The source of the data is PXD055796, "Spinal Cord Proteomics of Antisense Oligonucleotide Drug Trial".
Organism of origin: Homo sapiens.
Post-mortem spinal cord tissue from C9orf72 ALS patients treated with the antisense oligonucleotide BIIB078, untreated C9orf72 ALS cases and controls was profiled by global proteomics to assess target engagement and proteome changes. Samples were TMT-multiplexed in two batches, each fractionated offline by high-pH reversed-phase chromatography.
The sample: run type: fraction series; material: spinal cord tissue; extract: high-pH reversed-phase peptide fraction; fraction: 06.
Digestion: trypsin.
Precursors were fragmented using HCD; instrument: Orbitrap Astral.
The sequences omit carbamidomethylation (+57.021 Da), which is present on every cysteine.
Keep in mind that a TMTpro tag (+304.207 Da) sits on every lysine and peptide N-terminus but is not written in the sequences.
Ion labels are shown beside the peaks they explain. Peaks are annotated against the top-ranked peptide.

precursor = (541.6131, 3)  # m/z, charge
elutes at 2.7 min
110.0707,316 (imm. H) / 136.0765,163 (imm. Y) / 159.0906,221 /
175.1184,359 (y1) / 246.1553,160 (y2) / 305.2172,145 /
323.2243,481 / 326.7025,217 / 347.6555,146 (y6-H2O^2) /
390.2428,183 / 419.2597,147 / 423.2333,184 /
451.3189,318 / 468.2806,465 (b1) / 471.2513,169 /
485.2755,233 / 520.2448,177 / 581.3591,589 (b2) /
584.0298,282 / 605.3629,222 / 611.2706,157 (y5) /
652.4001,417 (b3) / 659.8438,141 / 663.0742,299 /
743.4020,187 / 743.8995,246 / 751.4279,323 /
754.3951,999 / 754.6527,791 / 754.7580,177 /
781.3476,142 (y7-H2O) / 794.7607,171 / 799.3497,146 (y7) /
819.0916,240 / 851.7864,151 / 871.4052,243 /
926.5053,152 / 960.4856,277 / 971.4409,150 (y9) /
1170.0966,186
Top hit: YLATASTMD[-18.0106]HAR [75%]
Precursor neutral mass: 1621.817 Da